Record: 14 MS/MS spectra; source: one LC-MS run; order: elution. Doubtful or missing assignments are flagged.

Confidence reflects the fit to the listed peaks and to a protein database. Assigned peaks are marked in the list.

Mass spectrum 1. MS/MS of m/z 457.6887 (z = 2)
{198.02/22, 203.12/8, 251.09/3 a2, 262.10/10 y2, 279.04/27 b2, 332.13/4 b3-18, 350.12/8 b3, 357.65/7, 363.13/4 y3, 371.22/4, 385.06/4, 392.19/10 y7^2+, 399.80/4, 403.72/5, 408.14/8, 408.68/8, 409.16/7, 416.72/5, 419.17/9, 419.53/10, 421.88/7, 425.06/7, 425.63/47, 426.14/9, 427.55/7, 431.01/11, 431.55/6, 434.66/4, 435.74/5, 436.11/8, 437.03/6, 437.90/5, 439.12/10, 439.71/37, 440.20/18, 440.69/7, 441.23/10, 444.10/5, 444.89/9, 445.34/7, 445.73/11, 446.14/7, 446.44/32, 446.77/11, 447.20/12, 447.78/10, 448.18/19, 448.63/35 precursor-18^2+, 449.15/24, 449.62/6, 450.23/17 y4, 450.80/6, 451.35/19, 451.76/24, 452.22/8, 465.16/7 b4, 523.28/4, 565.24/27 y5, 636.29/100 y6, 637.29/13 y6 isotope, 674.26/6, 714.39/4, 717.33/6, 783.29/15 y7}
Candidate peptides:
1) MM[Oxidation]ADSTSR - 0.85
2) M[Oxidation]MADSTSR - 0.10

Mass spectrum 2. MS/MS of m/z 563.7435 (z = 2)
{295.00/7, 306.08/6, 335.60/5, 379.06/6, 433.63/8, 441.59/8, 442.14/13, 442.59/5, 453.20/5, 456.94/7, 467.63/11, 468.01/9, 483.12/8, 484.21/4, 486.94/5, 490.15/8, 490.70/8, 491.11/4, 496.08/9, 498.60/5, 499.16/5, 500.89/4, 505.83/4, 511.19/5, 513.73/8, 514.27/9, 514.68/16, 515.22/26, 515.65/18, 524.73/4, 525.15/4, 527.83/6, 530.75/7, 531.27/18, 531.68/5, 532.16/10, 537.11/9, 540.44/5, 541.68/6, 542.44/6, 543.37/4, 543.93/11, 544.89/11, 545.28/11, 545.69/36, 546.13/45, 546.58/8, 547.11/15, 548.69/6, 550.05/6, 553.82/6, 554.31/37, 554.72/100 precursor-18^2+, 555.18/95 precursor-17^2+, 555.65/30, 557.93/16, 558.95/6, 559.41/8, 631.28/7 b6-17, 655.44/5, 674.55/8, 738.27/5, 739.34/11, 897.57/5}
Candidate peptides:
1) EGSRSMMGDR with an M+1 precursor - 0.30

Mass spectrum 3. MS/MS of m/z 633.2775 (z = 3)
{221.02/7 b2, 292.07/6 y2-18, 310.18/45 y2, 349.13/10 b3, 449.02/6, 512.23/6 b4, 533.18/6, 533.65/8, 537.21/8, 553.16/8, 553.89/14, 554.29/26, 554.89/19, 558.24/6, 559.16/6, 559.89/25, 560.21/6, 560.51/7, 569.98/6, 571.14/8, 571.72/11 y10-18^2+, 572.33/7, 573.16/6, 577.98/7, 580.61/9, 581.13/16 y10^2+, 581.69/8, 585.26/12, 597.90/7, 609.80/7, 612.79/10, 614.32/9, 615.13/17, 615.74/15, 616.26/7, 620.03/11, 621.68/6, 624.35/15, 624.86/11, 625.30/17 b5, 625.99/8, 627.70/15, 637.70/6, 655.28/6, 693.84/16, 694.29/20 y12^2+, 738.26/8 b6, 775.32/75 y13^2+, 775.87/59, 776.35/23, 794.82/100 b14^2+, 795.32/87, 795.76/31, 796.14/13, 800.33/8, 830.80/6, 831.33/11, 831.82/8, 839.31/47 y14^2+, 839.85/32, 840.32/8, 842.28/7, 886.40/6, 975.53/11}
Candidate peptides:
1) GYQYILECDHHGGDYK - 0.90

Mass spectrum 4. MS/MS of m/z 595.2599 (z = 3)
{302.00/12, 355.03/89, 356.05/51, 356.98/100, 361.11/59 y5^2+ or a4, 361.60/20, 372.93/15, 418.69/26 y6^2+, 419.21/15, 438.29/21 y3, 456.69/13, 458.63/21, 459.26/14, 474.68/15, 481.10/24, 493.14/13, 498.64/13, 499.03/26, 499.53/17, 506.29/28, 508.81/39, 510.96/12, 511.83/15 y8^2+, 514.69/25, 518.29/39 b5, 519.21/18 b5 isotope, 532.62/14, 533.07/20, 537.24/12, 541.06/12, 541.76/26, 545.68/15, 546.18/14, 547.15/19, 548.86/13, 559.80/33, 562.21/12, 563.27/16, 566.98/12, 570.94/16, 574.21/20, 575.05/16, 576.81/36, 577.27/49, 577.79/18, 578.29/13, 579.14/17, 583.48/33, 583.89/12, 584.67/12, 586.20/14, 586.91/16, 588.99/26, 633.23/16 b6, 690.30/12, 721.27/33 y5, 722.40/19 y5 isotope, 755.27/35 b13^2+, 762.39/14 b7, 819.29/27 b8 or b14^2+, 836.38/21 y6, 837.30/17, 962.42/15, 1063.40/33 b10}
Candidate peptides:
1) LSSTEDEGEDPWYQK - 0.99

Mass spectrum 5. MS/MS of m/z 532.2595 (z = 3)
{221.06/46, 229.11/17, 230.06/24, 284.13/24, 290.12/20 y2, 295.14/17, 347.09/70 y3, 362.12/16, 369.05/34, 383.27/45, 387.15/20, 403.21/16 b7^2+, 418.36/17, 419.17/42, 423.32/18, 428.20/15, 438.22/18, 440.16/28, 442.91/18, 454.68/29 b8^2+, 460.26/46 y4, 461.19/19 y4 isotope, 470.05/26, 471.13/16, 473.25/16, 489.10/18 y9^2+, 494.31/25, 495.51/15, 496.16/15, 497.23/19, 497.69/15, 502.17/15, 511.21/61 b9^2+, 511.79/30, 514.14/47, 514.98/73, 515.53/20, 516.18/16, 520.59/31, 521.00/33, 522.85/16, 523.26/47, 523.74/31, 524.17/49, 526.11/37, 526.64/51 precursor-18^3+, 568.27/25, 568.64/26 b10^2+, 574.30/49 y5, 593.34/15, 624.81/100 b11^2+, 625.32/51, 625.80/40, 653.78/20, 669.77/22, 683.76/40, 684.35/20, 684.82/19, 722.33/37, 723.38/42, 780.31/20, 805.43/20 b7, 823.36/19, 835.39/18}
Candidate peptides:
1) RVEFSGECLNLGDR - 0.99

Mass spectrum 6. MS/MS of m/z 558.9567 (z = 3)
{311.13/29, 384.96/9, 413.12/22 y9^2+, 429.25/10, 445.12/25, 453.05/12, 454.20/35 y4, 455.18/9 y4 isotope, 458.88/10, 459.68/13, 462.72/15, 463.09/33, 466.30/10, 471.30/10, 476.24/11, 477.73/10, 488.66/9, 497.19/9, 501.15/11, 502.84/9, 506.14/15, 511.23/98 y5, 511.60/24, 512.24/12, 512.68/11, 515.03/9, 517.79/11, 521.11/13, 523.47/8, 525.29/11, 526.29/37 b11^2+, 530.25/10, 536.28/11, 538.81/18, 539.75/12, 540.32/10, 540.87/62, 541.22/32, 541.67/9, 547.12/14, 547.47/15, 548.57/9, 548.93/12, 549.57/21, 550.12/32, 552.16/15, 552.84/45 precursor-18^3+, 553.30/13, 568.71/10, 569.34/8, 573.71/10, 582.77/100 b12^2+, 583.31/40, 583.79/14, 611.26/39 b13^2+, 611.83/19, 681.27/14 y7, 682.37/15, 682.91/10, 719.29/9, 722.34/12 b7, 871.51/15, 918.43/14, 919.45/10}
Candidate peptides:
1) DGVSHLIQSGGLGGLQH - 0.55

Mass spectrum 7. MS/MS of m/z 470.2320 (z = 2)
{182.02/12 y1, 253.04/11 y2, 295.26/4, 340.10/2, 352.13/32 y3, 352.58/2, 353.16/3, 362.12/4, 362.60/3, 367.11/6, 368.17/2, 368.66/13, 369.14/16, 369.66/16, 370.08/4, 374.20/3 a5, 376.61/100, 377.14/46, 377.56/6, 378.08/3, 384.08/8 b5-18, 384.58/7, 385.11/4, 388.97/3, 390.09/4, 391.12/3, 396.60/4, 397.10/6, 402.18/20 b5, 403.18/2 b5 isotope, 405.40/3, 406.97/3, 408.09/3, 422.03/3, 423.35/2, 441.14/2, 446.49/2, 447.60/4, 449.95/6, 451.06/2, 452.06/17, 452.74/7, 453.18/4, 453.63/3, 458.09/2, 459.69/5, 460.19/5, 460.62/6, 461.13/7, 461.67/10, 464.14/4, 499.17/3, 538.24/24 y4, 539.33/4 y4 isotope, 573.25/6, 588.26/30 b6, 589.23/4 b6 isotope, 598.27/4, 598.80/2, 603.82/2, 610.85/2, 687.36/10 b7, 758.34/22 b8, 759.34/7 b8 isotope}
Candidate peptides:
1) VSSGAWVAY - 0.98

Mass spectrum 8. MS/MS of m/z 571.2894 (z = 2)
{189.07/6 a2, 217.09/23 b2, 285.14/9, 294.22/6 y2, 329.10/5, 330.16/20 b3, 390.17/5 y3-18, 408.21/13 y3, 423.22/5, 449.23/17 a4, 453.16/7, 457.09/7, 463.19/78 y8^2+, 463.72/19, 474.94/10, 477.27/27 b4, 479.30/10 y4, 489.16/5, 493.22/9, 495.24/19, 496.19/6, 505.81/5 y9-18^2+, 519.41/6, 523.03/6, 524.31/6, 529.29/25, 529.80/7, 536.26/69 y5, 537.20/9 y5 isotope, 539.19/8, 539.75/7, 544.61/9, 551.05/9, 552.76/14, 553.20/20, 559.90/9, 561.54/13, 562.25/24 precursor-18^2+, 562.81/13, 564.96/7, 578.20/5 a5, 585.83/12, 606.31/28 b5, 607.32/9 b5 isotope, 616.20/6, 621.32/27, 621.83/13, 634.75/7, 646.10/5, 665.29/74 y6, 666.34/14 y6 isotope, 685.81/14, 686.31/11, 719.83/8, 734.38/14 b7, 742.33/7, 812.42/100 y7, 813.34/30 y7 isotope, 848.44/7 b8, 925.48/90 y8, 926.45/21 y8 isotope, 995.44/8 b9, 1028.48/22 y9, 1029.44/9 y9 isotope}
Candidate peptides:
1) ICLFEGANFK - 0.99

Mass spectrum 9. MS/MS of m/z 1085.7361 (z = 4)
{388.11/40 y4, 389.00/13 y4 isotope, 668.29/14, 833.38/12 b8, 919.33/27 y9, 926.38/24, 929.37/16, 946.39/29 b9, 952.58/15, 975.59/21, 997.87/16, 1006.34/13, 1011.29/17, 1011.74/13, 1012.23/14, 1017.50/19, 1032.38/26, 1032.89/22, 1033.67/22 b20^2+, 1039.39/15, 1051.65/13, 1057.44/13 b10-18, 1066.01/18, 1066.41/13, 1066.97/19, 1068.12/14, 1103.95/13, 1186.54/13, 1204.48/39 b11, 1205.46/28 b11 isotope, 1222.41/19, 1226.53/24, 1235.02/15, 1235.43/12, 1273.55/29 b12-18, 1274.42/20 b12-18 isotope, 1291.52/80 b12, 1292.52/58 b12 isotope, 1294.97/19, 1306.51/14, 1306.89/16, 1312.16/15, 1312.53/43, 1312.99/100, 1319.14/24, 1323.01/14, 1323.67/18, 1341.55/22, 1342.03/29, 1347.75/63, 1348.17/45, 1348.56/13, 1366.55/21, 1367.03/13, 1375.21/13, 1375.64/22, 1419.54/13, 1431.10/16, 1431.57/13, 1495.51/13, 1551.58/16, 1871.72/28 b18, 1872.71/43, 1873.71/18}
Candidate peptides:
1) SISEESAELEESPPLGSEPPAQPESQEEETQVTEETASPQG - 0.35

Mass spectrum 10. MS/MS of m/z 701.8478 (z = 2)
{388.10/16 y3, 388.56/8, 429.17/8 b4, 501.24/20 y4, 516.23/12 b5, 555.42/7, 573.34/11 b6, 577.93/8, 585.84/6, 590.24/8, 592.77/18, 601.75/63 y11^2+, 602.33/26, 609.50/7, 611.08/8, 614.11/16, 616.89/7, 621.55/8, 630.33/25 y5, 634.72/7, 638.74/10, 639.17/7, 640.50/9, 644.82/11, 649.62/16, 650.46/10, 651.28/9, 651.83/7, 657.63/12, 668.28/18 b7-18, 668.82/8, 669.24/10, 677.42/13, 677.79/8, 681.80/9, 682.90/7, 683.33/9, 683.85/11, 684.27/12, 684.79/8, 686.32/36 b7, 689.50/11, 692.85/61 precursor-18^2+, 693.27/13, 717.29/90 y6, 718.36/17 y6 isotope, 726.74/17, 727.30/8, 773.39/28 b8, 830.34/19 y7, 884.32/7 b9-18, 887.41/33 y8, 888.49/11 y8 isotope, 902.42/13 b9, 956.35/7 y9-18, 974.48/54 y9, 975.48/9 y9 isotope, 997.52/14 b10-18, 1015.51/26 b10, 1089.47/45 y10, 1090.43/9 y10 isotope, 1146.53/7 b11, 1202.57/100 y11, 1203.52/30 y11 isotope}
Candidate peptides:
1) TVLDSGISELMTH - 0.99

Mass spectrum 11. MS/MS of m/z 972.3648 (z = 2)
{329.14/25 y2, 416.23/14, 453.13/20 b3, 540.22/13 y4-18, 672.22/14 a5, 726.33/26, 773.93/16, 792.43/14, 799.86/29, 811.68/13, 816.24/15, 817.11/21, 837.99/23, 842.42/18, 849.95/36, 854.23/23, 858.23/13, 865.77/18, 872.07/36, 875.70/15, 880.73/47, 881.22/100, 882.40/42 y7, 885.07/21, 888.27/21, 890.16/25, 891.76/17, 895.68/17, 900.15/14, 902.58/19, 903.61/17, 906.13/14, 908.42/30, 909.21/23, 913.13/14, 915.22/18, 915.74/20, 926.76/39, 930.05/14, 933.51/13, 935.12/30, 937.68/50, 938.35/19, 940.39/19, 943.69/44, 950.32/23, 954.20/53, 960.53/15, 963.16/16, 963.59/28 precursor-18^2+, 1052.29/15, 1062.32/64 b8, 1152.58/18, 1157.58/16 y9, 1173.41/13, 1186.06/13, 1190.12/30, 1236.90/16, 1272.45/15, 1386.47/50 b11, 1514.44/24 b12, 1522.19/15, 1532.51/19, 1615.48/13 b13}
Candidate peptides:
1) C[Carbamidomethyl]YEC[Carbamidomethyl]SSDC[Carbamidomethyl]PNLQTYF - 0.98

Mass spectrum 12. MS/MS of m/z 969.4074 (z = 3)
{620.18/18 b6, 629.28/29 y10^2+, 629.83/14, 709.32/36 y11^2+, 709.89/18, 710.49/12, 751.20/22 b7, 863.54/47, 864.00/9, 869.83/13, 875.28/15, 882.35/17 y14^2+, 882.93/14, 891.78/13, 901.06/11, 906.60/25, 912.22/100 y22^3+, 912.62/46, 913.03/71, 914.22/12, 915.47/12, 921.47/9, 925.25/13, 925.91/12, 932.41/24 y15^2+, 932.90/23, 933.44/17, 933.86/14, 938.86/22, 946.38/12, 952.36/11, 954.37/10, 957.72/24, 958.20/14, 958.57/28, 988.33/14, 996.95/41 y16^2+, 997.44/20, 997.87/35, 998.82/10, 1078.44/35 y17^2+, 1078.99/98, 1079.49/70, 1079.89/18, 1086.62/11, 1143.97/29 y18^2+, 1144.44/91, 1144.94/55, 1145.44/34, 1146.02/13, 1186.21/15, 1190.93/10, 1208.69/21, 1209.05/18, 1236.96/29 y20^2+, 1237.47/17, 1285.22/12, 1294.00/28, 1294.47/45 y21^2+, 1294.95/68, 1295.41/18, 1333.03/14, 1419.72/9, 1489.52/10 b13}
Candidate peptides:
1) GDFN[Deamidated]GQMYETTEDC[Carbamidomethyl]PSIMEQFHLR - 0.55
2) GDFNGQ[Deamidated]MYETTEDC[Carbamidomethyl]PSIMEQFHLR - 0.25

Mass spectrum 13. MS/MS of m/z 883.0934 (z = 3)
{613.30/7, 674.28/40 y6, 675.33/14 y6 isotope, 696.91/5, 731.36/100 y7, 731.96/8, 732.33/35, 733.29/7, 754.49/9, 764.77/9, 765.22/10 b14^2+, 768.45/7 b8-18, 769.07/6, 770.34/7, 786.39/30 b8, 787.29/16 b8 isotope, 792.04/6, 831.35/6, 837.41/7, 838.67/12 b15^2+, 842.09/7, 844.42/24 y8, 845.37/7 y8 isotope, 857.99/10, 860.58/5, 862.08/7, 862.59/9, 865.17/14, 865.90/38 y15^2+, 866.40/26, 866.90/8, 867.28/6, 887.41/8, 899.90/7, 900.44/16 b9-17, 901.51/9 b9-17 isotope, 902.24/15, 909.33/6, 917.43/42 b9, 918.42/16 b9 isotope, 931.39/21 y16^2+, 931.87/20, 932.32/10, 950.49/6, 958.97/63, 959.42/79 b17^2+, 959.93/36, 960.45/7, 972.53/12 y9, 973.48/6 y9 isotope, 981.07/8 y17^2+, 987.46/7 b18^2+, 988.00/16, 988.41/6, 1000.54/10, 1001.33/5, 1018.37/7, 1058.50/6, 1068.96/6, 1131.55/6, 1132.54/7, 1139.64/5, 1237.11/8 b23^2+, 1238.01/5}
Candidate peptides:
1) ITGTNAEVMPAQWEFQIGPCEGIR - 0.90

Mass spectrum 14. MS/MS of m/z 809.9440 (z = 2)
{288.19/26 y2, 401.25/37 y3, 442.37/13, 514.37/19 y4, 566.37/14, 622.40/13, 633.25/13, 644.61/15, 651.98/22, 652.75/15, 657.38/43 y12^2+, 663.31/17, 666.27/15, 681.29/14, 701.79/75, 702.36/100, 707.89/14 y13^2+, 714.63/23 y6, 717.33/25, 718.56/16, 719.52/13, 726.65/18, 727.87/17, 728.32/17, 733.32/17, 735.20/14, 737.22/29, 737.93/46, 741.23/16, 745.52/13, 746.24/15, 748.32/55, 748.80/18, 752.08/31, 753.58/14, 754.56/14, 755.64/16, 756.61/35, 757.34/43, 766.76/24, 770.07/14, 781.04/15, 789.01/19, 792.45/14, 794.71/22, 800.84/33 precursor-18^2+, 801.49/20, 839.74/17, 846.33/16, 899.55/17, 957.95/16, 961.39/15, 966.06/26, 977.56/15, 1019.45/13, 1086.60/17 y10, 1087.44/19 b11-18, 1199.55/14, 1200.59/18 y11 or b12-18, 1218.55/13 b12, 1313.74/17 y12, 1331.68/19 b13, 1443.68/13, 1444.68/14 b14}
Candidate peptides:
1) GFTLNDAAN[Deamidated]SLLIIR - 0.60
2) GFTLN[Deamidated]DAANSLLIIR - 0.25

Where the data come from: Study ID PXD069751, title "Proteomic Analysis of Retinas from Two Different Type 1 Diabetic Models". Species: Mus musculus. The sample: material: retina. The digesting enzyme was trypsin. Which instrument and fragmentation? Orbitrap Eclipse and CID. Fragment tolerance: 0.5 m/z.